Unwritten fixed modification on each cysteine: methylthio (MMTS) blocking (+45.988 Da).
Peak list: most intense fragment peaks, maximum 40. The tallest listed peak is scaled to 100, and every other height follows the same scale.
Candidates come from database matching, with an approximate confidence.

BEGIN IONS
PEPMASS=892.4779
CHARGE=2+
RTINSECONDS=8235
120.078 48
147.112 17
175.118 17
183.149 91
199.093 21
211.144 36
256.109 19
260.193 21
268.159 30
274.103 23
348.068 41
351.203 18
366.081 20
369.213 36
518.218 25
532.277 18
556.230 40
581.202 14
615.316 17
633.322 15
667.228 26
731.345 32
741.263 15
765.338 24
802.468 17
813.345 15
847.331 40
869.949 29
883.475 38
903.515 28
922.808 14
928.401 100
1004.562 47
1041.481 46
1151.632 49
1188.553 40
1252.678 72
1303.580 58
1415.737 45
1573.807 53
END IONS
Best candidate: PIGTYTFTTATQEIIK
Posterior probability: 0.99
Mass error: +0.5 ppm
Matched intensity: 44%
Backbone bonds with an ion: 8 of 15
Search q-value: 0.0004
From protein: Venom allergen/ancylostoma secreted protein-like 1 isoform 3 (G4XWW5)
Protein positions: 349-364
Observed mass: 1782.941 Da
Interpreted peaks:
147.11,y1
183.15,a2
211.14,b2
351.20,b4-18
369.21,b4
532.28,b5
615.32,b6-18
633.32,b6
802.47,y7
883.48,precursor-18^2
903.52,y8
1004.56,y9
1151.63,y10
1252.68,y11
1415.74,y12
1573.81,y14

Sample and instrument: The biological source of the sample is Heligmosomoides polygyrus bakeri. Sample details: material: excretory-secretory products; time: L4 stage (6 days post infection). enzyme=trypsin. The data come from LTQ Orbitrap Elite.